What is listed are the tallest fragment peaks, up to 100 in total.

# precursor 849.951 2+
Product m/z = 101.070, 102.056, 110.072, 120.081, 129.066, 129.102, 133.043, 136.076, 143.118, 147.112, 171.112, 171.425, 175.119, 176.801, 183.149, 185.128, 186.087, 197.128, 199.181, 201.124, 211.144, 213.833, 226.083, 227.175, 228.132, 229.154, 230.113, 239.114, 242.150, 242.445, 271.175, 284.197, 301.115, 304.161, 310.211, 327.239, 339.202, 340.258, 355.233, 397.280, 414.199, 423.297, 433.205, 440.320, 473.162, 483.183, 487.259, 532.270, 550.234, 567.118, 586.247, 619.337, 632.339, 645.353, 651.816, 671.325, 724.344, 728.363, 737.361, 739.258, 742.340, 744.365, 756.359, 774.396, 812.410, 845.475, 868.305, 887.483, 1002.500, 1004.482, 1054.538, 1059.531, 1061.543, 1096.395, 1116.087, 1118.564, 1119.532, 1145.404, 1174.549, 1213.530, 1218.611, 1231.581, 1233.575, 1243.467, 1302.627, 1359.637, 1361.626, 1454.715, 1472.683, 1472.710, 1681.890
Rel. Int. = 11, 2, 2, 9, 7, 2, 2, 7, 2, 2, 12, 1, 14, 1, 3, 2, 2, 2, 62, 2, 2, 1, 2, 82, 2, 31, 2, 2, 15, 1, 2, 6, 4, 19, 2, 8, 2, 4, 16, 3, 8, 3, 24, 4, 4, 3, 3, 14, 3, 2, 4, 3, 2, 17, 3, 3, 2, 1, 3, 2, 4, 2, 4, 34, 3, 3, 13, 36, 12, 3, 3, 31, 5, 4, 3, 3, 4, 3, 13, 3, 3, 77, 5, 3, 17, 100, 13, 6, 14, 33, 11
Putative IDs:
#1 LLIGAGN(+0.98)GDIELVEER	0.99
PTMs: deamidation on N7; Monoisotopic mass: 1697.8836 Da; Explained intensity: 74%; Observed mass: 1697.887 Da; Residues the ladder does not order: none
Fragment annotation:
y1+: 175.12
y2+: 304.16
y3+: 433.21
y4+: 532.27
y5+: 645.35
y6+: 774.40
y7+: 887.48
y8+: 1002.50
y9+: 1059.53
y10+: 1174.55
y11+: 1231.58
y12+: 1302.63
y12++: 651.82
y13+: 1359.64
y14+: 1472.71
b2+: 227.18
b3+: 340.26
b4+: 397.28
b9+: 812.41
b11+: 1054.54
y13-H2O++: 671.33
y14-H2O+: 1454.72
a2+: 199.18
int(GA-CO): 101.07
int(GA): 129.07
int(IG-CO): 143.12
int(IG): 171.11
int(GAG): 186.09
int(IGA): 242.15
int(LIG): 284.20
int(GAGN(+0.98)): 301.12
int(LIGA): 355.23
imm. E: 102.06

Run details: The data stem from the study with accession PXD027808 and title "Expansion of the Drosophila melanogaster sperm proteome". Species: Drosophila melanogaster. Sample conditions: strain: w1118; material: sperm from seminal vesicles; time: 7 days old; medium: cornmeal medium. Proteins were cut into peptides with trypsin. Instrument = Q Exactive.